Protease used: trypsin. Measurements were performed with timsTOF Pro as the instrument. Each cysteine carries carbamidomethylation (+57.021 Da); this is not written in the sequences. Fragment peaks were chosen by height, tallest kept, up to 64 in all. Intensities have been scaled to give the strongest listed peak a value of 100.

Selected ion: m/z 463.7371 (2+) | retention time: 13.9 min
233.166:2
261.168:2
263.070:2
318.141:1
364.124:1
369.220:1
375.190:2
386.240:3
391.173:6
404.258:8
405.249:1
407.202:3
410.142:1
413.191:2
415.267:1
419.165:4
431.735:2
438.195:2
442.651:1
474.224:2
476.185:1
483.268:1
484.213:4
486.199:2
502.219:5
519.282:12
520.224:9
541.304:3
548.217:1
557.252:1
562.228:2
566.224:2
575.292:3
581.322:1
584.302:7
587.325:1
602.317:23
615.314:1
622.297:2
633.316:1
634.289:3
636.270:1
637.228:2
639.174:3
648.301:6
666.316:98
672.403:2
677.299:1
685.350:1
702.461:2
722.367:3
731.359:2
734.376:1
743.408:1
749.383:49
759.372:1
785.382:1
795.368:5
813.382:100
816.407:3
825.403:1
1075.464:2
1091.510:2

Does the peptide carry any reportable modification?
Yes. What should be reported: oxidation on M3.

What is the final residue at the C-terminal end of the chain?
That is lysine (K).

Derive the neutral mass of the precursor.
Result 925.460 Da; calc: (m/z − 1.00728) × 2.

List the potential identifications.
{"LFM[+15.9949]DGVTK": "98%"}

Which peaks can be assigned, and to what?
233.166: a2
263.070: internal M[+15.9949]D
386.240: y4-H2O
404.258: y4
407.202: y7²⁺
410.142: internal FM[+15.9949]D
419.165: internal M[+15.9949]DGV
519.282: y5
562.228: b5-H2O
602.317: y6-CH4SO
648.301: y6-H2O
666.316: y6
795.368: y7-H2O
813.382: y7

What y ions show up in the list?
y4, y5, y6 and y7.

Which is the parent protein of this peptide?
ADP/ATP translocase (AM587_10010352, W2IDF1), residues 112 to 119; it is shared, with other genes numbering 1.